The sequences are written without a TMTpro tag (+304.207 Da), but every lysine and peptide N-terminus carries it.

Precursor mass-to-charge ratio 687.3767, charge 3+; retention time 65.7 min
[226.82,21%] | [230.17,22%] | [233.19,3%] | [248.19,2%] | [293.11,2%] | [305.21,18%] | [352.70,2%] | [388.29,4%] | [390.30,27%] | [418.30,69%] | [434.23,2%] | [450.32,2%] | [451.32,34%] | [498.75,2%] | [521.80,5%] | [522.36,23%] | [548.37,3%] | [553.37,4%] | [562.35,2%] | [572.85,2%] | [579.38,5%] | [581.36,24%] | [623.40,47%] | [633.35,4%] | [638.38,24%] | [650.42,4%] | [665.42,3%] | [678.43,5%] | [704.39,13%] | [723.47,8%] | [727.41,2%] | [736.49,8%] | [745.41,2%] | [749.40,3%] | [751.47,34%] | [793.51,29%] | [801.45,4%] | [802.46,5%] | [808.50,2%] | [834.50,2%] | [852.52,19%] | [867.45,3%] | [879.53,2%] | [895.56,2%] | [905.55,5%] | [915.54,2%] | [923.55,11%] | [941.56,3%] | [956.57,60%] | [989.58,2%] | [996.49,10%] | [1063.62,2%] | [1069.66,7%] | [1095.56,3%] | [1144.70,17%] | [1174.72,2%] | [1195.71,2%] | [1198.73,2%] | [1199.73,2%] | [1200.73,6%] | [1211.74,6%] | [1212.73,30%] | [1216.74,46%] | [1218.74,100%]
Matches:
#1 EAAGAYEVLSDAQK, probability 0.90
Chemical formula: C78[13C]14H148N18[15N]4O30
Precursor mass error: -0.0 ppm
Bond coverage: 8 of 13
Taxon: Bdellovibrio bacteriovorus
Residues whose order the peaks leave open: E1-G4, L9-D11
Fragment assignments: tag ion 305.21; y1 451.32; y2-17 562.35; y2 579.38; b4 633.35; y3 650.42; b5 704.39; b6 867.45; b7 996.49; b8 1095.56
Probable co-eluting peptide: IYGITAK/2 at m/z 687.44, with y2 522.36; b2 581.36; y3 623.40; b3 638.38; y4 736.49; b4 751.47; y5 793.51; b5 852.52; b6 923.55; y6 956.57

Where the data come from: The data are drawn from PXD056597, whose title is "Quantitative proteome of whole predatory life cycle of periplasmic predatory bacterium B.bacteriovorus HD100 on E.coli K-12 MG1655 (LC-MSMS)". Species sampled: Bdellovibrio bacteriovorus HD100. Recorded for this sample: strain: HD100 and K-12 MG1655; material: cell pellet; genotype: wild type; medium: Ca/HEPES buffer. Digestion enzyme: trypsin. Spectrometer: Orbitrap Fusion Lumos.